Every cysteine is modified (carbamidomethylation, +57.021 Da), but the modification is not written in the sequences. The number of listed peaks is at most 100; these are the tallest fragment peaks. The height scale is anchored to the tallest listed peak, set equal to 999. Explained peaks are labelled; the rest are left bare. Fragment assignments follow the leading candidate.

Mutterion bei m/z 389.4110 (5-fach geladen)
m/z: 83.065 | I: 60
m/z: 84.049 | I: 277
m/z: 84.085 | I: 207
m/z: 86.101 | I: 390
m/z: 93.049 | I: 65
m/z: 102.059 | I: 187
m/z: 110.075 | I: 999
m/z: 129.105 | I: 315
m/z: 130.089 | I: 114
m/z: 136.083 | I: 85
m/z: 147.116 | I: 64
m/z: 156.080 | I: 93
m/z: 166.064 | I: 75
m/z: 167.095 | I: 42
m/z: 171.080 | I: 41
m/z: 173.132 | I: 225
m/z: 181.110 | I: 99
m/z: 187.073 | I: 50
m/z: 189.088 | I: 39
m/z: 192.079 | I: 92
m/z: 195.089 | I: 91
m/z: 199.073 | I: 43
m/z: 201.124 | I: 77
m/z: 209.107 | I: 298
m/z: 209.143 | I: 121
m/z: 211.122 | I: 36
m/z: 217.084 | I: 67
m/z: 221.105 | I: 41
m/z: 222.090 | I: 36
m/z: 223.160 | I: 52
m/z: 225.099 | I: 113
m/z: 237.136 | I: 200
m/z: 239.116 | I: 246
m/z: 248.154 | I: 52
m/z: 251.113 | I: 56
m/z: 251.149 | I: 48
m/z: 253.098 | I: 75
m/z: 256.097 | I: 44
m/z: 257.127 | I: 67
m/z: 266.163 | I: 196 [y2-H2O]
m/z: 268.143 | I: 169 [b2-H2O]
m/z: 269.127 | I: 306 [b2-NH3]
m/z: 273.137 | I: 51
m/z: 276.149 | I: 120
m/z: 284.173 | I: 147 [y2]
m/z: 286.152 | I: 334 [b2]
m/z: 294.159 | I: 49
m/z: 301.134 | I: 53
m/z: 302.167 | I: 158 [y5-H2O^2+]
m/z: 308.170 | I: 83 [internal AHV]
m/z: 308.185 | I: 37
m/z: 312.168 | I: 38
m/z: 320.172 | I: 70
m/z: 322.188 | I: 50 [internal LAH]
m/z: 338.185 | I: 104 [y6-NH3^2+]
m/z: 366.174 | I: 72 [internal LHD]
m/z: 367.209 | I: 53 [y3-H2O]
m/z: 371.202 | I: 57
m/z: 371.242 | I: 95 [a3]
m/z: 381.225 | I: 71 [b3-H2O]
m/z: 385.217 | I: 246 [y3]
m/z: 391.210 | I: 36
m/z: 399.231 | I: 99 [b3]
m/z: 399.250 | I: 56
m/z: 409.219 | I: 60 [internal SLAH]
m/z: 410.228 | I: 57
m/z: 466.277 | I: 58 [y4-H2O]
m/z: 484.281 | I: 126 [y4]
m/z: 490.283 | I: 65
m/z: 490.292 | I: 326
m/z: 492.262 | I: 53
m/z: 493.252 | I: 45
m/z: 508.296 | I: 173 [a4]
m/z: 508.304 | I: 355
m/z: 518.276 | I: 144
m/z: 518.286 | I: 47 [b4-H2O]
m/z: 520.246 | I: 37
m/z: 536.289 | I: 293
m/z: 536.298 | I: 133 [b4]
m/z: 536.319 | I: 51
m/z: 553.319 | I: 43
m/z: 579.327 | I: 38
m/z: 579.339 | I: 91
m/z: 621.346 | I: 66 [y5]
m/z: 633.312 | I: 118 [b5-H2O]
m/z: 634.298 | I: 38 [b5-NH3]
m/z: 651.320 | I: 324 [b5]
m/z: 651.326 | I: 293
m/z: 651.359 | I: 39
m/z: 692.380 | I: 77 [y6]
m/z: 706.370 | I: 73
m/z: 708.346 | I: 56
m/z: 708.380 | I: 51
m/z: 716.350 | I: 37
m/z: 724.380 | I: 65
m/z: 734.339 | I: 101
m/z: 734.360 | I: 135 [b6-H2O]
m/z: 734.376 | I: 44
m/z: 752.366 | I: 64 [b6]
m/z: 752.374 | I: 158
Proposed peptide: ERLHDTIGESLAHVTHK [0.99]
Modifications: none
Elemental formula: C83H135N27O27
Theoretical neutral mass: 1942.0021 Da
Precursor mass error: +8.5 ppm
Share of listed intensity explained: 30%
Organism: Helicobacter pylori
Precursor neutral mass: 1942.019 Da

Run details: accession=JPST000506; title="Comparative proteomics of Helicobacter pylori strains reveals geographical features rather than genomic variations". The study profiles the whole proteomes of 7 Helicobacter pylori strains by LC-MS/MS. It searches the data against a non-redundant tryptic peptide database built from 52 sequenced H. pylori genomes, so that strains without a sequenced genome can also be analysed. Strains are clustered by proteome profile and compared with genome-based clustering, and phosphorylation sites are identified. The sample: organism: Helicobacter pylori. Proteins were digested with trypsin.